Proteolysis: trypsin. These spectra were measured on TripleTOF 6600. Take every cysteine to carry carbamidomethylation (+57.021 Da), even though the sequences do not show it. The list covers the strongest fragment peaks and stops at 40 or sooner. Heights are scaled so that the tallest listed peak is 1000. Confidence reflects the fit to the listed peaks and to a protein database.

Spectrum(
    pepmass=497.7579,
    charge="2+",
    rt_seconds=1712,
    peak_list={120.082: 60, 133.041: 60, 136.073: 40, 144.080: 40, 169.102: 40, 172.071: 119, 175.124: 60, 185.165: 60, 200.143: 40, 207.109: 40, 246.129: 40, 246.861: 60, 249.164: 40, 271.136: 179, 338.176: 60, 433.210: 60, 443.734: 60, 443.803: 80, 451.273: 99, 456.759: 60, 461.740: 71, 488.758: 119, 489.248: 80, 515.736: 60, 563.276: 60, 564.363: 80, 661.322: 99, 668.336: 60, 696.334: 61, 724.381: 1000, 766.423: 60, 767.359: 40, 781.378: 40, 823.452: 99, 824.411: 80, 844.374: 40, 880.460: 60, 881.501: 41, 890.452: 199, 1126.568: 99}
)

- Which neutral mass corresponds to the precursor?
  993.501 Da, obtained as 2 × (m/z − 1.00728).

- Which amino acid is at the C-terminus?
  Arginine (R)

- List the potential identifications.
  NGVCLLYR - confident

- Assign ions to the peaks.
  172.071 b2, 271.136 b3, 338.176 y2, 451.273 y3, 488.758 precursor-H2O++, 489.248 precursor-NH3++, 724.381 y5, 823.452 y6, 880.460 y7

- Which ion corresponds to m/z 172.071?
  m/z 172.071 is due to b2, that is, the first 2 residues (NG), charge 1+.

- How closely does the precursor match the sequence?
  Theoretical m/z = 497.7606, thus error = -5.4 ppm.